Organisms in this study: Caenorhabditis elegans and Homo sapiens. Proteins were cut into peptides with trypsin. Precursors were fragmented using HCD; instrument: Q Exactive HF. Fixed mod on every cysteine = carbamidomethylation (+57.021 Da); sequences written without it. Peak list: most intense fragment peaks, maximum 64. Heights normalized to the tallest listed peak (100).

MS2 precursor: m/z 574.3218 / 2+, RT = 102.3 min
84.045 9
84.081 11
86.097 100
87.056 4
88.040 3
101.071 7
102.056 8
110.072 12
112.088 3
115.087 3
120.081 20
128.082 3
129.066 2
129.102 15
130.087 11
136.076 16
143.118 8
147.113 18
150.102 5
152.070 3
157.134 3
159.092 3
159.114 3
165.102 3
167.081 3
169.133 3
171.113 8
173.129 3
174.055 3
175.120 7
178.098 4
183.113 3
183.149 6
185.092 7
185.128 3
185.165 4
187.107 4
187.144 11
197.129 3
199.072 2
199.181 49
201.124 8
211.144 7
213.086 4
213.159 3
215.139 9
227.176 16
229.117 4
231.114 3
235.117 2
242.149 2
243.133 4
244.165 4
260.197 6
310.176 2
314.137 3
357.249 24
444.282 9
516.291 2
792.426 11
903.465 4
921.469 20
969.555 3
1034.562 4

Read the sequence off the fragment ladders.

The precursor appears at m/z 574.3218 with charge 2+; its neutral mass is 1146.629 Da.

y ions: C-terminus first, starting mass water plus a proton (19.018):
y1 147.113: +128.095 = K
y2 260.197: +113.084 = L/I
y3 357.249: +97.052 = P
y4 444.282: +87.033 = S
y(n) 792.426: +348.144 = a gap (residues unknown)
y(n) 921.469: +129.043 = E
y(n) 1034.562: +113.093 = L/I
Mass difference, last y ion to MH+: 113.07 = L/I

Together the steps give LLE<gap 348.144>SPLK, with each open stretch written as its mass. Any L could be I.

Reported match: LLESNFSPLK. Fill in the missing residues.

SNF accounts for the 348.144 gap (calc. 348.143).
Calculated mass 1146.628 Da; observed 1146.629 Da.

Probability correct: 99%
Fragment annotation:
ion	m/z
y1+	147.11
y2+	260.20
y3+	357.25
y4+	444.28
y7+	792.43
y8+	921.47
y9+	1034.56
b2+	227.18
y1-H2O+	129.10
y1-NH3+	130.09
y8-H2O+	903.47
a2+	199.18
int SP-H2O	167.08
int PL-CO	183.15
int SP	185.09
int PL	211.14
int LE-CO	215.14
int LE	243.13
imm E-H2O	84.05
imm K-NH3	84.08
imm L/I	86.10
imm N	87.06
imm E	102.06
imm F	120.08